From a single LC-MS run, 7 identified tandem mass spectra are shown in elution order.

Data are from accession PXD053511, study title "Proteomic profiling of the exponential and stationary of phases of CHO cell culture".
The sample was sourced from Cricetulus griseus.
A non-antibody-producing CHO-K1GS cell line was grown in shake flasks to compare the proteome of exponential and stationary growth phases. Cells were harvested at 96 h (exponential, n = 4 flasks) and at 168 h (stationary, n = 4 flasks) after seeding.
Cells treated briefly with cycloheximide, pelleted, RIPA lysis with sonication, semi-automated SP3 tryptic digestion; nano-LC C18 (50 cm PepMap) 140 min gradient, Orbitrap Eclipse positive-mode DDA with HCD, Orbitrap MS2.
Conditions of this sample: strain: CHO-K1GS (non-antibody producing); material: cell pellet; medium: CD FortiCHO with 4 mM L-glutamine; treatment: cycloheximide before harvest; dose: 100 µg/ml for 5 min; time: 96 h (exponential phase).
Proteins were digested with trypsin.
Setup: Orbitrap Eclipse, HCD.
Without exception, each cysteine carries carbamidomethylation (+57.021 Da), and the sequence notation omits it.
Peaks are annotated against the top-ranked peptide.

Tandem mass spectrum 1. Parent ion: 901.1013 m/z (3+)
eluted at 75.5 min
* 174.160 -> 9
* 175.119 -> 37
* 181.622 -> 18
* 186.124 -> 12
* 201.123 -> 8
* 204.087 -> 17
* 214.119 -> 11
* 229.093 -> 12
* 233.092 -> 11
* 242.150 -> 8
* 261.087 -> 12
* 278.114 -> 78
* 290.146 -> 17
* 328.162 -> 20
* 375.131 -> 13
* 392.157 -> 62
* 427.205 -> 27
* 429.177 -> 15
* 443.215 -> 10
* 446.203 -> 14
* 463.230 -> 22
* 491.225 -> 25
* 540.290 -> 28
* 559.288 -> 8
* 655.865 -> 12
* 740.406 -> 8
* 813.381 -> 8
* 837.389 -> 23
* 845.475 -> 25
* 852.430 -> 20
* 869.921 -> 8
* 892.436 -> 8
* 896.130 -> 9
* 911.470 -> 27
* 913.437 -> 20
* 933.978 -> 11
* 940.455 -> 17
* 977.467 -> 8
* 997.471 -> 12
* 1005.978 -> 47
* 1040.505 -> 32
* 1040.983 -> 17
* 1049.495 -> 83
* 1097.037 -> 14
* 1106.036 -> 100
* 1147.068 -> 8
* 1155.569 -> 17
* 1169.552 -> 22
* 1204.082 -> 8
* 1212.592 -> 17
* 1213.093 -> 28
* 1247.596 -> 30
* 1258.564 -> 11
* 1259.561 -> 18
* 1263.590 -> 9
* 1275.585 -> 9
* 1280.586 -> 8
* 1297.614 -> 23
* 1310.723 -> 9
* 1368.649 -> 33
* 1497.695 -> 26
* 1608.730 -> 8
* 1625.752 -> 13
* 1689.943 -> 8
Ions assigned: 175.119 (y1); 186.124 (int NV-CO); 201.123 (int LS); 214.119 (int NV); 229.093 (int NN); 242.150 (int LQ); 261.087 (b2-NH3); 278.114 (b2); 290.146 (y2); 328.162 (int NNV); 375.131 (b3-NH3); 392.157 (b3); 427.205 (y3); 463.230 (a4); 491.225 (b4); 540.290 (y4); 740.406 (y6); 813.381 (y14++); 869.921 (y15++); 911.470 (y8); 913.437 (y16++); 977.467 (y17++); 997.471 (y18-NH3++); 1005.978 (y18++); 1040.505 (y9); 1040.983 (y19-NH3++); 1049.495 (y19++); 1097.037 (y20-H2O++); 1106.036 (y20++); 1147.068 (y21-NH3++); 1155.569 (y21++); 1169.552 (y10); 1204.082 (y22-NH3++); 1212.592 (y22++); 1213.093 (y22++ 13C); 1280.586 (y11-NH3); 1297.614 (y11); 1368.649 (y12); 1497.695 (y13); 1608.730 (y14-NH3); 1625.752 (y14)
Plausible peptides:
1. YNNVLSGQSLQEAQEEGNSILHDR (prob. 99%)
Molecular formula: C112H177N35O43

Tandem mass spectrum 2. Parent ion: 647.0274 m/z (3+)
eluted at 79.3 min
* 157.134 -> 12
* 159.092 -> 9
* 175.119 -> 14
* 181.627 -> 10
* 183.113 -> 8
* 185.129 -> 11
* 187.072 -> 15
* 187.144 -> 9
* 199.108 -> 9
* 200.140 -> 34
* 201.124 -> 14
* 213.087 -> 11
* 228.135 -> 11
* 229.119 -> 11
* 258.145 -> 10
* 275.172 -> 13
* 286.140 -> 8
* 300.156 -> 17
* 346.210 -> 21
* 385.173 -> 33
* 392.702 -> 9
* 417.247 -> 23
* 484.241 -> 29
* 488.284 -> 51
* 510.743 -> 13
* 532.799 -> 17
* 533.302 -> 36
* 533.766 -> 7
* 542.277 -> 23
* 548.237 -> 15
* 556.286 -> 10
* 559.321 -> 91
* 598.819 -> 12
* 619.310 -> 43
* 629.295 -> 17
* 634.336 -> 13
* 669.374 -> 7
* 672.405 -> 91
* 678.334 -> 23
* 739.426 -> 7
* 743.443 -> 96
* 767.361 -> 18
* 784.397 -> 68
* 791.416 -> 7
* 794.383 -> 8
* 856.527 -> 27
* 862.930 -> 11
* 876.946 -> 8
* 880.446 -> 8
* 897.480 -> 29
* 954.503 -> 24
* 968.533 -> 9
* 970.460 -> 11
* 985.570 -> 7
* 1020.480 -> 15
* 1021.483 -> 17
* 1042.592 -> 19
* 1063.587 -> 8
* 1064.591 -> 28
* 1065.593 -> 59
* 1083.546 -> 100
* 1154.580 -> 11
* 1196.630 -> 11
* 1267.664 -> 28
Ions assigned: 157.134 (int LA-CO); 185.129 (int LA); 187.072 (int GE); 200.140 (int NL-CO); 201.124 (int LD-CO); 228.135 (int NL); 229.119 (int LD); 258.145 (y2-NH3); 275.172 (y2); 286.140 (int DLG); 300.156 (int LGE); 346.210 (y3); 392.702 (b7++); 417.247 (y4); 488.284 (y5); 533.766 (b10-NH3++); 542.277 (b10++); 556.286 (b5); 559.321 (y6); 598.819 (b11++); 634.336 (b12++); 669.374 (b6); 672.405 (y7); 743.443 (y8); 784.397 (b7); 856.527 (y9); 880.446 (b8-NH3); 897.480 (b8); 954.503 (b9); 985.570 (y10); 1042.592 (y11); 1083.546 (b10); 1196.630 (b11); 1267.664 (b12)
Plausible peptides:
1. LRDGNLDLGELAIAAAAQK (prob. 99%)
Molecular formula: C83H143N25O28

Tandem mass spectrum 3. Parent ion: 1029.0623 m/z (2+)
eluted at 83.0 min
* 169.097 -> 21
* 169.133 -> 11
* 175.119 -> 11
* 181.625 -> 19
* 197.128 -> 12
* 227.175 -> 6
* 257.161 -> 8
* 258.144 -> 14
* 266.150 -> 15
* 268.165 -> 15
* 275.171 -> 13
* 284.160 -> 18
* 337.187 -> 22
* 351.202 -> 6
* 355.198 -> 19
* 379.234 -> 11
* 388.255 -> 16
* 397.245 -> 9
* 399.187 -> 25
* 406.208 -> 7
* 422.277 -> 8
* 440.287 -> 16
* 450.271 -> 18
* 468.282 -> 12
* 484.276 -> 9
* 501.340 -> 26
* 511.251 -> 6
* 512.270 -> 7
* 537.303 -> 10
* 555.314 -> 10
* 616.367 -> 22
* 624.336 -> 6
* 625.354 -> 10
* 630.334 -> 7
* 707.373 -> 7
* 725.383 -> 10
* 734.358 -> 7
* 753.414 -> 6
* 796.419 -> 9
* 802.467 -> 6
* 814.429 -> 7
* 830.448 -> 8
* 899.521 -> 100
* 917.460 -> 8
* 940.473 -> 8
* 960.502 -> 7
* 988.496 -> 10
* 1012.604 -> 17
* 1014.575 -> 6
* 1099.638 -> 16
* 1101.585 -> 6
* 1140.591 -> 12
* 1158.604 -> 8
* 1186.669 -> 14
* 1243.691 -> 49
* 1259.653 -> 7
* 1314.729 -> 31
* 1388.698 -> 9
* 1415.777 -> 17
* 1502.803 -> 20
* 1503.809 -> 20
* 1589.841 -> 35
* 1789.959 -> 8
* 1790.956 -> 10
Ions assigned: 169.097 (b2); 169.133 (int PV-CO); 197.128 (int PV); 227.175 (int LL); 257.161 (y2-H2O); 258.144 (y2-NH3); 266.150 (int PVS-H2O); 268.165 (b3); 275.171 (y2); 284.160 (int PVS); 337.187 (b4-H2O); 355.198 (b4); 388.255 (y3); 397.245 (int PVSL); 399.187 (int PSVD); 440.287 (a5); 450.271 (b5-H2O); 468.282 (b5); 484.276 (int PVSLS); 501.340 (y4); 512.270 (int PSVDL); 537.303 (b6-H2O); 555.314 (b6); 616.367 (y5); 624.336 (b7-H2O); 625.354 (int PSVDLL); 725.383 (b8-H2O); 796.419 (b9-H2O); 802.467 (y7); 814.429 (b9); 899.521 (y8); 940.473 (b11-H2O); 1012.604 (y9); 1099.638 (y10); 1140.591 (b13-H2O); 1158.604 (b13); 1186.669 (y11); 1243.691 (y12); 1314.729 (y13); 1415.777 (y14); 1502.803 (y15); 1503.809 (y15 13C); 1589.841 (y16); 1789.959 (y18); 1790.956 (y18 13C)
Plausible peptides:
1. APVSLSSTAGSSLPSVDLLQK (prob. 99%)
Molecular formula: C89H153N23O32

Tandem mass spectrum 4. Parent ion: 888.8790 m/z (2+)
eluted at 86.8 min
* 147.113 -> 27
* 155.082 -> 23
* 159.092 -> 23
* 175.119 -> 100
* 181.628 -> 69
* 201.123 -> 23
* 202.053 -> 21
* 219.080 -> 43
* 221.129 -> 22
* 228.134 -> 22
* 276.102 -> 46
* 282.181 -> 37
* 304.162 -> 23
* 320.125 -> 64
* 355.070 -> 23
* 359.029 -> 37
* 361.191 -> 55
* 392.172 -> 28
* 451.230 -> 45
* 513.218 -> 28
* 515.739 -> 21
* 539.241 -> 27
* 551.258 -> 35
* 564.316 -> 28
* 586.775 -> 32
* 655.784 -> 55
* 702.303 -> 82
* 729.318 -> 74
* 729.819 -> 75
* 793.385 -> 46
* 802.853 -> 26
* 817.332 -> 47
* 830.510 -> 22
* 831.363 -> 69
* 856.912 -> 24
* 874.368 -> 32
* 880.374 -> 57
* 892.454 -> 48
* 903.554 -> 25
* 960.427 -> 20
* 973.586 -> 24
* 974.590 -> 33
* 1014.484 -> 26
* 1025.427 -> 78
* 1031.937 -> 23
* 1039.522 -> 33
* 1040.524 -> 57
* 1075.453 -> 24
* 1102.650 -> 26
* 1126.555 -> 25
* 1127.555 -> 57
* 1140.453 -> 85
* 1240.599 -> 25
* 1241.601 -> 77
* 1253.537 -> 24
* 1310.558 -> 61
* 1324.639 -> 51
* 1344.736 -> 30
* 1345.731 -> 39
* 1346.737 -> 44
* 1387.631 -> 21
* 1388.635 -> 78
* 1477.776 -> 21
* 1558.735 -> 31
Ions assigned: 175.119 (y1); 320.125 (b3); 392.172 (y3); 513.218 (y8++); 539.241 (y4); 655.784 (y11++); 702.303 (y5); 729.318 (y12++); 729.819 (y12++ 13C); 802.853 (y13++); 817.332 (y6); 831.363 (y14++); 960.427 (b9); 1025.427 (y8); 1075.453 (b10); 1140.453 (y9); 1253.537 (y10); 1310.558 (y11)
Plausible peptides:
1. DGFFGLDHADYFGCR (prob. 99%)
Molecular formula: C80H105N21O24S

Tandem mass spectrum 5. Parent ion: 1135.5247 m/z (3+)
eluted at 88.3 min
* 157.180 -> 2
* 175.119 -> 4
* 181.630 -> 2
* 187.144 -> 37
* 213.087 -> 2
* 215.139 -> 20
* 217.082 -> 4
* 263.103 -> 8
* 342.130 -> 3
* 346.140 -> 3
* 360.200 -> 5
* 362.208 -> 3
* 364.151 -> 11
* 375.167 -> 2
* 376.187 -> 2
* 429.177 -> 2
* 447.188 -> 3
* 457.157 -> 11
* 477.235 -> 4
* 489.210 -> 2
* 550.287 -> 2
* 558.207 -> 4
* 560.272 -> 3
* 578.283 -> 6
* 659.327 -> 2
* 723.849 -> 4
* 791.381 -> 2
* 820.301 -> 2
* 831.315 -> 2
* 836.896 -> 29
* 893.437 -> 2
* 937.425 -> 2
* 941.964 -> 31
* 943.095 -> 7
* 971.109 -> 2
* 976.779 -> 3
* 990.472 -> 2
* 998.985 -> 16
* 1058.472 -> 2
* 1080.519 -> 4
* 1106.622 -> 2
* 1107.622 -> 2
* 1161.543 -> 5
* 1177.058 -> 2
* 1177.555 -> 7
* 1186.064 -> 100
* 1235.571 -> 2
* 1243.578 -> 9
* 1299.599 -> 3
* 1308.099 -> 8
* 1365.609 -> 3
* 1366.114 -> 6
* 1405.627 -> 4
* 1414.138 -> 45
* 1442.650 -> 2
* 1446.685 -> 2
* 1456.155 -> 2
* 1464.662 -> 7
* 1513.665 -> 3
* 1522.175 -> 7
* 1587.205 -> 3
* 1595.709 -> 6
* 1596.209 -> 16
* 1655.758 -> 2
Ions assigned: 175.119 (y1); 187.144 (a2); 213.087 (int PD); 215.139 (b2); 217.082 (int DT); 263.103 (int FD); 342.130 (int PDE); 346.140 (int FDT-H2O); 360.200 (y3); 362.208 (b3); 364.151 (int FDT); 375.167 (int PNY); 376.187 (int IFD); 457.157 (int PDED); 477.235 (b4); 489.210 (int PNYN); 550.287 (a5); 560.272 (b5-H2O); 578.283 (b5); 659.327 (y12++); 723.849 (y13++); 836.896 (y15++); 893.437 (y16++); 941.964 (y17++); 990.472 (y18-NH3++); 998.985 (y18++); 1080.519 (y19++); 1161.543 (y11); 1177.058 (y21-H2O++); 1177.555 (y21-NH3++); 1186.064 (y21++); 1243.578 (y22++); 1308.099 (y23++); 1365.609 (y24++); 1366.114 (y24++ 13C); 1405.627 (y25-NH3++); 1414.138 (y25++); 1446.685 (y13); 1456.155 (y26-NH3++); 1464.662 (y26++); 1513.665 (y27-NH3++); 1522.175 (y27++); 1587.205 (y28-NH3++); 1595.709 (y28++); 1596.209 (y28++ 13C); 1655.758 (y15-NH3)
Plausible peptides:
1. TIFDTPDEDPNYNPLPEERPGGFAWGEGQR (prob. 99%)
Molecular formula: C151H214N40O51

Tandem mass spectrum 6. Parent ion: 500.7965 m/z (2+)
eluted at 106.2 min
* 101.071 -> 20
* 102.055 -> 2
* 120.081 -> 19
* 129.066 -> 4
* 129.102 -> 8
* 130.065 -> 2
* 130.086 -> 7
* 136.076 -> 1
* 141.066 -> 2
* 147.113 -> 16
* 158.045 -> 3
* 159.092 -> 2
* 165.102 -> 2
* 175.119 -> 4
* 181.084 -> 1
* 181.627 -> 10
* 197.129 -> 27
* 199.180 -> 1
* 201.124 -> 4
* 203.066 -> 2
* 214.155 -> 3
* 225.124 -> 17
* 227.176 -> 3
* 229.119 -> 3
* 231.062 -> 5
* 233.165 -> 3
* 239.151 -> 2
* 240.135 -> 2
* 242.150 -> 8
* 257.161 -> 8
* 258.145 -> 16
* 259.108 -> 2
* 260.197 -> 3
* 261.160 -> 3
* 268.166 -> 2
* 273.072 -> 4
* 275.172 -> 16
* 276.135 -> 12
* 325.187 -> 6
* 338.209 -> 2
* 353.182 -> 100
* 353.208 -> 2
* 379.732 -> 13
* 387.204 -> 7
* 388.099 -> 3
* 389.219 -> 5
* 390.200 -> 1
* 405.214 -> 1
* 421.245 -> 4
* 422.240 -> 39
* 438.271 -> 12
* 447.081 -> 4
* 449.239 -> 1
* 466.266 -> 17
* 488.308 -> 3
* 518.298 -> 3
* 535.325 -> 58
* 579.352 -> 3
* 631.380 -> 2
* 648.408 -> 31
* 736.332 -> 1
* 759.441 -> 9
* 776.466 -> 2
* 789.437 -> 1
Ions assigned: 101.071 (Q immonium); 120.081 (F immonium); 129.102 (y1-H2O); 130.086 (y1-NH3); 147.113 (y1); 197.129 (a2); 199.180 (int IL-CO); 214.155 (int LQ-CO); 225.124 (b2); 227.176 (int IL); 233.165 (int LF-CO); 242.150 (int LQ); 257.161 (y2-H2O); 258.145 (y2-NH3); 261.160 (int LF); 268.166 (y4++); 275.172 (y2); 276.135 (int FQ); 325.187 (a3); 353.182 (b3); 389.219 (int LFQ); 405.214 (y3-NH3); 422.240 (y3); 438.271 (a4); 449.239 (b4-NH3); 466.266 (b4); 518.298 (y4-NH3); 535.325 (y4); 579.352 (b5); 631.380 (y5-NH3); 648.408 (y5); 759.441 (y6-NH3); 776.466 (y6)
Plausible peptides:
1. [Gln->pyro-Glu]-QLQILFQK (prob. 99%)
Molecular formula: C48H77N11O12

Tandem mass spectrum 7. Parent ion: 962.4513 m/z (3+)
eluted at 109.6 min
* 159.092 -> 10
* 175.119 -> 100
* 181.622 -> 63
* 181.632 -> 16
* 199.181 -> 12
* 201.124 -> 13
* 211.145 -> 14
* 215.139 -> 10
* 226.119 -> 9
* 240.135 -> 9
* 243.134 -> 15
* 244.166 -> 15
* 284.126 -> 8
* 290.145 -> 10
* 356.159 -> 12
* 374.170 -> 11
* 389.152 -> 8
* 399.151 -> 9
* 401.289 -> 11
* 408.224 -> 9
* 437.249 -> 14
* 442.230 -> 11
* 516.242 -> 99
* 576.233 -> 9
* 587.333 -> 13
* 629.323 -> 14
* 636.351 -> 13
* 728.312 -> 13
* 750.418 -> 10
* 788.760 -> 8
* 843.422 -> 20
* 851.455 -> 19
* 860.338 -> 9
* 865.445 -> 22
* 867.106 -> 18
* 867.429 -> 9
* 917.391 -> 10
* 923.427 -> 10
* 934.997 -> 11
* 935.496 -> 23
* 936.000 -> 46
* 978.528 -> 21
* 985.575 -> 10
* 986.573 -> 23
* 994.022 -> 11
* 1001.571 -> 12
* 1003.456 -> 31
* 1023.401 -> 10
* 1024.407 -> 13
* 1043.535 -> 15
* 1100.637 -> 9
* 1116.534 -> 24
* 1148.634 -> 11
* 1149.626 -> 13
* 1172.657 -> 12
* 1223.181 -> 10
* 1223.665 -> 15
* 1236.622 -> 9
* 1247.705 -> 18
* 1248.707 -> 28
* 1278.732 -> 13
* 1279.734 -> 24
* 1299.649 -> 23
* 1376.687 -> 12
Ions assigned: 175.119 (y1); 290.145 (y2); 356.159 (int PFE-H2O); 374.170 (int PFE); 389.152 (int LCD); 516.242 (y4); 629.323 (y5); 843.422 (y7); 1003.456 (y8); 1116.534 (y9); 1376.687 (y11)
Plausible peptides:
1. INSTAPFEEQDNYFLLCDVLPEDR (prob. 90%)
Molecular formula: C127H189N31O44S
Likely co-fragmented peptide: VTMEDTFVNSLASQLIR (2+, m/z 962.50): 201.124 (b2); 401.289 (y3); 576.233 (b5); 1001.571 (y9); 1100.637 (y10); 1247.705 (y11)